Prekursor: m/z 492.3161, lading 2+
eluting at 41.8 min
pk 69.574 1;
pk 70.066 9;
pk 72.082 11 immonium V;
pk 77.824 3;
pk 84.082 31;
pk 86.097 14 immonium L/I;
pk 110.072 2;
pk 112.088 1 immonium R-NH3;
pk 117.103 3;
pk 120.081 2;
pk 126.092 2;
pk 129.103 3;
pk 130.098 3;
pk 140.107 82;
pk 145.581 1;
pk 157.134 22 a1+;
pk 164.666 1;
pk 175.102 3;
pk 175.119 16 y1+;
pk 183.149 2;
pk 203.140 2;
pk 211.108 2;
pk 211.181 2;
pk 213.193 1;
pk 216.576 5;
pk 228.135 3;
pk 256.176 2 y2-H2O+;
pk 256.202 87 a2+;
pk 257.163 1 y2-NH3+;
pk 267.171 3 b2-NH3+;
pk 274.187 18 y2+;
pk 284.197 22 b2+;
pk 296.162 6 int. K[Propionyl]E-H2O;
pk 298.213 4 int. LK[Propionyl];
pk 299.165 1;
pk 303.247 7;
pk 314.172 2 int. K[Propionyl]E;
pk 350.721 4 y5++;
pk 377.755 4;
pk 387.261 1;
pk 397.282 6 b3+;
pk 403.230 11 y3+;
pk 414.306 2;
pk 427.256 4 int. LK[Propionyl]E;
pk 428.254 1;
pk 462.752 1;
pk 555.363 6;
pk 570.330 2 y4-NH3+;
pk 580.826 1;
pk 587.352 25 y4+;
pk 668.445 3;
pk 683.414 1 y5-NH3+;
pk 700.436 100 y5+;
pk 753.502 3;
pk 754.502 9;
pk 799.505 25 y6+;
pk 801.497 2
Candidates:
1) K[Propionyl]VLK[Propionyl]EVR (85%)
2) another sequence or form (15%)
Formula: C45H82N12O12
Theoretical neutral mass: 982.6175 Da
Error: +0.1 ppm
Bond coverage: 6 of 6
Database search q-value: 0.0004
From protein: ADP-ribosylation factor GTPase-activating protein 1 (ARFGAP1, Q8N6T3)
Residues: 8-14
Protein's organism: Homo sapiens
Residues whose order the peaks leave open: none

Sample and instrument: The analysed material came from Homo sapiens. The enzyme used for digestion was trypsin. MS instrument: Q Exactive HF | fragmentation: HCD.